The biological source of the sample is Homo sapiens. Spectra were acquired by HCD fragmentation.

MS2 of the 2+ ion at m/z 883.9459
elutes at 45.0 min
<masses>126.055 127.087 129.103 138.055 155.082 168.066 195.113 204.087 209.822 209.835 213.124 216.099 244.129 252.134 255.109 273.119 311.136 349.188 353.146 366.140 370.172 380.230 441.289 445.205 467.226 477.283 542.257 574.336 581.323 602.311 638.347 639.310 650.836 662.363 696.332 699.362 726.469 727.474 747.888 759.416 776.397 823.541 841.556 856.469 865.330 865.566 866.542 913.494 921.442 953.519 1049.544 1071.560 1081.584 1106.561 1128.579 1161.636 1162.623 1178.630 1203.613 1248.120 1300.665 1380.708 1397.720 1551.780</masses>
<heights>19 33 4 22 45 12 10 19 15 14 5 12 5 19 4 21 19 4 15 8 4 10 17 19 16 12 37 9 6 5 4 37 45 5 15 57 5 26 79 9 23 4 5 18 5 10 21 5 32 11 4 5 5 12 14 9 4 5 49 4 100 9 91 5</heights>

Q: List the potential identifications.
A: {"SQGPPPPGKPQGPPPQGGS": "secure, 99%"}

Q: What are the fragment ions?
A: 445.205 [y5], 542.257 [y6 +P], 639.310 [y7 +P], 696.332 [y8 +G], 921.442 [y10 +PQ], 1049.544 [y11 +K], 1106.561 [y12 +G], 1203.613 [y13 +P], 602.311 [y13²⁺], 1300.665 [y14 +P], 650.836 [y14²⁺], 1397.720 [y15 +P], 699.362 [y15²⁺], 747.888 [y16²⁺ +P], 1551.780 [y17 +G], 776.397 [y17²⁺], 216.099 [b2 +SQ], 273.119 [b3 +G], 370.172 [b4 +P], 467.226 [b5 +P], 1071.560 [b11], 1128.579 [b12 +G], 255.109 [b3-H2O], 353.146 [b4-NH3], 127.087 [GP-CO internal], 155.082 [GP internal], 195.113 [PP internal], 252.134 [GPP internal], 349.188 [GPPP internal], 380.230 [PPGK internal], 477.283 [PPPGK internal], 574.336 [PPPPGK internal]

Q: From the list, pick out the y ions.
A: y5, y6, y7, y8, y10, y11, y12, y13, y14, y15, y16 and y17.

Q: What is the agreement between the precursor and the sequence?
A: Expected m/z 883.9446; deviation +1.4 ppm.